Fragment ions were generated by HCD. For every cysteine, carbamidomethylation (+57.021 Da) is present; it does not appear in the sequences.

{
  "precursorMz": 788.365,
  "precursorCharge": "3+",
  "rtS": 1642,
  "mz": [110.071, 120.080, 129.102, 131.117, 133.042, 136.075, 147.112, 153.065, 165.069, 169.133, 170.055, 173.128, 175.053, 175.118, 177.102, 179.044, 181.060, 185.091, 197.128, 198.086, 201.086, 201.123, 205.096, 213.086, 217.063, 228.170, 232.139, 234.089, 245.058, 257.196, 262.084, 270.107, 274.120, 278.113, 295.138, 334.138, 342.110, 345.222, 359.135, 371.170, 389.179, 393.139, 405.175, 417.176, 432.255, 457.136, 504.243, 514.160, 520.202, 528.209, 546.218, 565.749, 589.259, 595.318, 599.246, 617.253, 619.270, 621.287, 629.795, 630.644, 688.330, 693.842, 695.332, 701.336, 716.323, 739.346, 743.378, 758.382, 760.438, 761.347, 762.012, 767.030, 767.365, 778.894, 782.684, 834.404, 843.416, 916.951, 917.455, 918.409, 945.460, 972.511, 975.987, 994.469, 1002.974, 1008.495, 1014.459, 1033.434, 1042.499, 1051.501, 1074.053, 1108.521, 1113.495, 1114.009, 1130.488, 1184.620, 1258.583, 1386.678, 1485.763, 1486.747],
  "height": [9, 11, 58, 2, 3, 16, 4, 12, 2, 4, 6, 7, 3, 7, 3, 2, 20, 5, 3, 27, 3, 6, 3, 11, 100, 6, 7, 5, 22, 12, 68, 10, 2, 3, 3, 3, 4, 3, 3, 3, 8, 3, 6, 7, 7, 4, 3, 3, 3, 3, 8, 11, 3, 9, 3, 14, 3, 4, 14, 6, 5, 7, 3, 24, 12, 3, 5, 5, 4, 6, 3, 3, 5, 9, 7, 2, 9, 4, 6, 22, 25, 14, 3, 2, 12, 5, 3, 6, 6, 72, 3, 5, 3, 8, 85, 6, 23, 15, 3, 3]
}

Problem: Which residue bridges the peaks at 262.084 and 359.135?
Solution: Taking the difference yields 97.051, in agreement with proline (P), residue mass 97.053.

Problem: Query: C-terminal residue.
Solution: It is arginine (R).

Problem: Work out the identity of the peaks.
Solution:
y1+ +R: 175.118
y2+ +G: 232.139
y3+ +I: 345.222
y4+ +S: 432.255
y5+ +Y: 595.318
y6+ +Y: 758.382
y7+ +C: 918.409
y8+ +D: 1033.434
y9+ +P: 1130.488
y9++: 565.749
y10+ +K: 1258.583
y10++: 629.795
y11+ +K: 1386.678
y11++: 693.842
y12++ +V: 743.378
y13++ +A: 778.894
y14++ +E: 843.416
y15++ +F: 916.951
y16++ +G: 945.460
y17++ +D: 1002.974
y18++ +P: 1051.501
y18+++: 701.336
y19++ +N: 1108.521
y19+++: 739.346
b2+ +M(+15.99)N: 262.084
b3+ +P: 359.135
y10-NH3++: 621.287
y14-H2O++: 834.404
y17-NH3++: 994.469
y18-H2O++: 1042.499
b2-CH4SO+: 198.086
b2-NH3+: 245.058
b3-CH4SO+: 295.138
b3-NH3+: 342.110
b4-NH3+: 457.136
b5-NH3+: 514.160
a2+: 234.089
precursor-CH4SO+++: 767.030
precursor-NH3+++: 782.684
internal SI-CO: 173.128
internal GF-CO: 177.102
internal PD-CO: 185.091
internal EA: 201.086
internal SI: 201.123
internal GF: 205.096
internal PD: 213.086
internal VK: 228.170
internal KK: 257.196
internal PDG: 270.107
internal GFE: 334.138
internal GFEA: 405.175
internal PDGF: 417.176
internal PDGFE: 546.218
internal PDGFEA: 617.253
F immonium: 120.080
C(cam) immonium: 133.042
Y immonium: 136.075
precursor-CH4SO+++ isotope: 767.365
y15++ isotope: 917.455

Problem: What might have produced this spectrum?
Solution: M(+15.99)NPDGFEAVKKPDCYYSIGR (almost certain)